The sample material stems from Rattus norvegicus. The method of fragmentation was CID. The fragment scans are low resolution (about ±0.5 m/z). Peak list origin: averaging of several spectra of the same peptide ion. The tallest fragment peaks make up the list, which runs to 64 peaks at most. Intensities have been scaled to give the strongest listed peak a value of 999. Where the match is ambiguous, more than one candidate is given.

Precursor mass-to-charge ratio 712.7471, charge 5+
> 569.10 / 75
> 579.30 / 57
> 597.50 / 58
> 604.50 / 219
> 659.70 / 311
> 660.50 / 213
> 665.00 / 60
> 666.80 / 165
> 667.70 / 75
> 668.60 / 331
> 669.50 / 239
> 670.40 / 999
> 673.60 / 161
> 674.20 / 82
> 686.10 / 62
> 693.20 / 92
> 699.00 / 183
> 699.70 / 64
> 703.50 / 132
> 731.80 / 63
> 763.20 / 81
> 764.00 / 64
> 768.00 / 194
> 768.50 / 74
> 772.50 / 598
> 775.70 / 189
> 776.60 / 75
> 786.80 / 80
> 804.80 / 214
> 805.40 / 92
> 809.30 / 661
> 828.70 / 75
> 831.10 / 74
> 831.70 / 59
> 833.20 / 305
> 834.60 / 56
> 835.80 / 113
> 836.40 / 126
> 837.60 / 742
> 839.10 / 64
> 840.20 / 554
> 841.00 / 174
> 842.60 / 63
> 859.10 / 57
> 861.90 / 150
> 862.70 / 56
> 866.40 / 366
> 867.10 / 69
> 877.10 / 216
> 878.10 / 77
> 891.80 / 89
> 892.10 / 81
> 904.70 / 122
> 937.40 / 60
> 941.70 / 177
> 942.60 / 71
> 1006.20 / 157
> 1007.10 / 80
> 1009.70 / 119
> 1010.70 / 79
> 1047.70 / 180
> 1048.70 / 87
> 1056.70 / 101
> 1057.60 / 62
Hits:
#1 VDLFYLHFPDHGTPIEETLQAC[+57.0215]HQLHQEGK (good)
Formula: C160H235N43O48S; Intensity explained: 22%; Backbone bonds with an ion: 7 of 29; Source protein: Aldo-keto reductase family 7 member A3 (Akr7a3, P38918); Taxon: Rattus norvegicus
Fragment ions: 604.50 y10(2+), 668.60 y11(2+), 673.60 y17(3+), 840.20 y14(2+), 877.10 b15(2+), 904.70 y15(2+), 941.70 b16(2+), 1006.20 b17(2+), 1009.70 y17(2+), 1047.70 b18-H2O(2+), 1056.70 b18(2+)